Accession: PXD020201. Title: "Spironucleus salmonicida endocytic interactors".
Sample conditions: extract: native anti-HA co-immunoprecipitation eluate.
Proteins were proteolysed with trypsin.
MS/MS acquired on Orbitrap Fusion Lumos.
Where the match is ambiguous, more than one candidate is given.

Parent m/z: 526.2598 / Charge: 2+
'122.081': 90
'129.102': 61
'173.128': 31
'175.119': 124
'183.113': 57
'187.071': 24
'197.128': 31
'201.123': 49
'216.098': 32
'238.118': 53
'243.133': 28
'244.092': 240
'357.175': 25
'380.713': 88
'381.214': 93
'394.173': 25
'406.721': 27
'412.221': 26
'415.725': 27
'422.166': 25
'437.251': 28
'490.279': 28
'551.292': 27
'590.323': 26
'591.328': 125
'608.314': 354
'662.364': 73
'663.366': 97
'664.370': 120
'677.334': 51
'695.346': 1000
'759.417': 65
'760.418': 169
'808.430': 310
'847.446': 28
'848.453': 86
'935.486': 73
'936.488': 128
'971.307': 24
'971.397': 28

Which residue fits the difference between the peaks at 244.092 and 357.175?
It works out to 113.083, which fits leucine or isoleucine (L/I) (residue mass 113.084).

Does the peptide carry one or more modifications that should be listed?
The answer is no.

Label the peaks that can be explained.
* 175.119 = y_1
* 437.251 = y_3
* 551.292 = y_4
* 608.314 = y_5
* 695.346 = y_6
* 808.430 = y_7
* 244.092 = b_3
* 357.175 = b_4
* 677.334 = y_6-H2O
* 216.098 = a_3
* 173.128 = internal LS-CO
* 183.113 = internal LS-H2O
* 187.071 = internal GE
* 201.123 = internal LS
* 243.133 = internal EL
* 422.166 = internal SGNY

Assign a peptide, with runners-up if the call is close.
GGELSGNYVR - 0.99

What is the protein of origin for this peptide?
Kinesin-like protein (SS50377_10257, V6LXR5), residues 600 to 609.